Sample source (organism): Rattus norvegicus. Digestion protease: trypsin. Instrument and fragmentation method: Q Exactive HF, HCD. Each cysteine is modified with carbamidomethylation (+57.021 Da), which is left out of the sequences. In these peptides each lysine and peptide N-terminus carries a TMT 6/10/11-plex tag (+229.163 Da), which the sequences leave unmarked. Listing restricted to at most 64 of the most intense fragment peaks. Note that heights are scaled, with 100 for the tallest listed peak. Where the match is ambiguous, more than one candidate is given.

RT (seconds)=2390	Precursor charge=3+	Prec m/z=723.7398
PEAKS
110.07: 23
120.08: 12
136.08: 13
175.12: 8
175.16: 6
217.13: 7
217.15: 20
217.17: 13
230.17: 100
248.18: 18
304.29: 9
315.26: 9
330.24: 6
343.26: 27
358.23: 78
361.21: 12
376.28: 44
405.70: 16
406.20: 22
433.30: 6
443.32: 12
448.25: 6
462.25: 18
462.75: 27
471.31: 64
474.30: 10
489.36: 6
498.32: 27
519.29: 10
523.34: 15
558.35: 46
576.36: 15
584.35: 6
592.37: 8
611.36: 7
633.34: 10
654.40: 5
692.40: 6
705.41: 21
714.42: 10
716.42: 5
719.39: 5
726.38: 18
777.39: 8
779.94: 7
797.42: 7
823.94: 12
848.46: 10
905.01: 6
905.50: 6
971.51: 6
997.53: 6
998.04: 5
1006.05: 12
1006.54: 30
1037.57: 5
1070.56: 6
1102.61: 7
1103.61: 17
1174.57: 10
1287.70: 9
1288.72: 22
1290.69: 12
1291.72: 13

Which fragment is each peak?
230.17 = whole tag; 376.28 = y1; 498.32 = y4++; 110.07 = H immonium; 726.38 = b4; 523.34 = y2; 136.08 = Y immonium; 361.21 = b1; 120.08 = F immonium; 823.94 = b10++; 1174.57 = b8; 474.30 = b2; 848.46 = y10++; 779.94 = y9++; 611.36 = b3; 905.01 = y11++; 584.35 = y6++

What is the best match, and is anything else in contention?
MLHDYIGDKDFK
Certainty: 99%

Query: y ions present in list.
y1, y2, y4, y6, y9, y10 and y11.

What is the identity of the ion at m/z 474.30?
mz=474.30; ion=b2; description=the first 2 residues (ML), charge 1+

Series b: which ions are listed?
b1, b2, b3, b4, b8 and b10.

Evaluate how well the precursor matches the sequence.
Expected m/z 723.7376; deviation +3.1 ppm.